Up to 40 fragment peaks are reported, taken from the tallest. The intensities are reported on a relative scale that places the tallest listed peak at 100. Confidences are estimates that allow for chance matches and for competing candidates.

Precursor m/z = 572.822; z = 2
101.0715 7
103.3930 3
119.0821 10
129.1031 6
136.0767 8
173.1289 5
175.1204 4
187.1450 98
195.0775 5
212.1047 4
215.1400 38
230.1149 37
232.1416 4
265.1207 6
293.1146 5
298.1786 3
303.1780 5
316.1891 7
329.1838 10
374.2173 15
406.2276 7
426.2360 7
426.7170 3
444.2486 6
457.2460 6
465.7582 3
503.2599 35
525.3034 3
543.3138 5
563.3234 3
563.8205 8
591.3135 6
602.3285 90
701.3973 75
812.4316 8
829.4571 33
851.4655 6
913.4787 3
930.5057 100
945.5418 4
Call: TITQVVEAAGR [99%]
Elemental formula: C48H85N15O17
Theoretical neutral mass: 1143.6248 Da
Matched intensity: 90%
Cleavages seen: 9 of 10
From protein: Methyl-accepting chemotaxis (MCP) signaling domain protein (DEACI_0269, A0A8S0VVJ5)
Residues: 269-279
Taxon: Acididesulfobacillus acetoxydans
Matched peaks:
mz,ion
175.12,y1
232.14,y2
303.18,y3
374.22,y4
503.26,y5
602.33,y6
701.40,y7
829.46,y8
930.51,y9
465.76,y9 2+
215.14,b2
316.19,b3
444.25,b4
543.31,b5
812.43,y8-NH3
406.23,y8-H2O 2+
913.48,y9-NH3
457.25,y9-NH3 2+
298.18,b3-H2O
426.24,b4-H2O
525.30,b5-H2O
187.15,a2
563.82,precursor-H2O 2+
212.10,int. TQ-H2O
230.11,int. TQ
329.18,int. TQV
101.07,imm Q

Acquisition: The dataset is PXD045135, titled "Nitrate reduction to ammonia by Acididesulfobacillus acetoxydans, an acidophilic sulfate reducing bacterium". The specimen is from Acididesulfobacillus acetoxydans. Sample details: strain: DSM 29876; material: cells; medium: anoxic basal medium with glycerol and yeast extract; time: mid-exponential phase; treatment: nitrate as electron acceptor (20 mM nitrate). The protease here was trypsin. Fragment spectra were generated by HCD and measured on Orbitrap Exploris 480.